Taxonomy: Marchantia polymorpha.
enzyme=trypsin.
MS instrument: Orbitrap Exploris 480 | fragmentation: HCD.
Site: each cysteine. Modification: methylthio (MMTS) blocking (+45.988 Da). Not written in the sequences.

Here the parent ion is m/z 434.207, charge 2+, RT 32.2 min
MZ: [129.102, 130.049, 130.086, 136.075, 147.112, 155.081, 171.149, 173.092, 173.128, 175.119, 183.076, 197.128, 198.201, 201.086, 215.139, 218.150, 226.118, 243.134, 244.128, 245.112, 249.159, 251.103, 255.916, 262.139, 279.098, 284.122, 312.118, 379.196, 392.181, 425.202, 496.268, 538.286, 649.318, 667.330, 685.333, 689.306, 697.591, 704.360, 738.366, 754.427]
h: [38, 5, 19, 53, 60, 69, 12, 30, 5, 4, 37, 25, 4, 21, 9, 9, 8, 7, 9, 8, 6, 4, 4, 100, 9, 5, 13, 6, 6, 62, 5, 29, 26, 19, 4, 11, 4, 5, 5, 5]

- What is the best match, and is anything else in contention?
  EAELYDK
Confidence: 99%

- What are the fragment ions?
  262.139 -> y2 | 425.202 -> y3 | 147.112 -> y1 | 136.075 -> Y immonium | 129.102 -> y1-H2O | 183.076 -> b2-H2O | 173.092 -> a2 | 538.286 -> y4 | 649.318 -> y5-H2O | 201.086 -> b2 | 667.330 -> y5 | 130.086 -> y1-NH3 | 312.118 -> b3-H2O | 215.139 -> EL-CO internal | 244.128 -> y2-H2O | 279.098 -> YD internal | 245.112 -> y2-NH3 | 243.134 -> EL internal | 392.181 -> LYD internal | 738.366 -> y6 | 251.103 -> YD-CO internal

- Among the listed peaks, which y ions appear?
  y1, y2, y3, y4, y5 and y6.

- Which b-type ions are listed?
  b2.

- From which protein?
  Flavin-containing monooxygenase (MARPO_0122s0026, A0A2R6W9R8), residues 429 to 435.